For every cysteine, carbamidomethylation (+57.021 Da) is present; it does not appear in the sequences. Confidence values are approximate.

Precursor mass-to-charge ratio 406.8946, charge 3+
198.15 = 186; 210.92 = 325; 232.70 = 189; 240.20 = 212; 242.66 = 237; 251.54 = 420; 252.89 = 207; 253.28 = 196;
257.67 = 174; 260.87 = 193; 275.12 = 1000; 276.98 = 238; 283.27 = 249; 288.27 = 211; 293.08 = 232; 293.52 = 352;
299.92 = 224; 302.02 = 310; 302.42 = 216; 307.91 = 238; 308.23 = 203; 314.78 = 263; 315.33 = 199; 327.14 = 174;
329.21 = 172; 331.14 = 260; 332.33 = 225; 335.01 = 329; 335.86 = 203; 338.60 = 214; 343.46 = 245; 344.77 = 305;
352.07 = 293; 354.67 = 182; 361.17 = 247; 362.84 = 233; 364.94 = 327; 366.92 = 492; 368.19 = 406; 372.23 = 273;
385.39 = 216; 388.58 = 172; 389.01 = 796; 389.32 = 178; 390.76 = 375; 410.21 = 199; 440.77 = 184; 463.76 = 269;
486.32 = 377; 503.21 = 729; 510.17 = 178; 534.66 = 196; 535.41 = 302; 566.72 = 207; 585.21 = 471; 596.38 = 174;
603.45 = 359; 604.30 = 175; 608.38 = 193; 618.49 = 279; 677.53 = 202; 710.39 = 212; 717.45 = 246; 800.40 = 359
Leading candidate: HHLNTINTIR
How sure: 99%
PTMs: none; Monoisotopic mass: 1217.6629 Da; Matched intensity: 25%; Order not fixed by the main ion series: L3-N4, I9-R10
Fragment annotation: 288.27: y2, 389.01: y3, 503.21: y4, 717.45: y6, 275.12: b2, 251.54: b4++, 603.45: b5, 302.02: b5++, 372.23: y3-NH3, 604.30: b5 M+1

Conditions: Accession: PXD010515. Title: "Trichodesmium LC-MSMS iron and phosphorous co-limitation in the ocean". The biological source of the sample is Trichodesmium erythraeum IMS101. Protein digestion was performed with trypsin. Measurements were performed with Orbitrap Fusion as the instrument. Fragment m/z values are accurate only to about 0.5.